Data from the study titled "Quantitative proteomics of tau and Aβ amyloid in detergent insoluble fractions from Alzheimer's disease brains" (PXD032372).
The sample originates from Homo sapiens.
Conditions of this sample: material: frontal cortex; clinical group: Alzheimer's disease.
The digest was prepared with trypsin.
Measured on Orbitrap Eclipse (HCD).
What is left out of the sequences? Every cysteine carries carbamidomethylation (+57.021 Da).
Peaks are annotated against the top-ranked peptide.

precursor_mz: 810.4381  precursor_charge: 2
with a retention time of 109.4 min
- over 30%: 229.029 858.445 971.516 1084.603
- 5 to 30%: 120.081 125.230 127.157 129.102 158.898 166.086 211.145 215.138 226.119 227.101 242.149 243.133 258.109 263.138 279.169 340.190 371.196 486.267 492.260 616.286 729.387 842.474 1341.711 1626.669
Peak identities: y1 +F 166.086; y2 +I 279.169; b6 729.387; b7 +E 858.445; b8 +L 971.516; b8++ 486.267; b9 +I 1084.603; b11 +QE 1341.711; b2-NH3 226.119; int(EI-CO) 215.138; int(PE) 227.101; int(IQ) 242.149; int(EI) 243.133; int(QE) 258.109; imm. F 120.081
Peptide matches:
1. NKPEIFELIQEIF: 0.99
Elemental formula: C77H118N16O22; Calculated mass: 1618.8607 Da; Mass error: +0.6 ppm; Bond coverage: 6 of 12; Protein match: Protein unc-13 homolog A (UNC13A, Q9UPW8); Protein positions: 637-649; Organism: Homo sapiens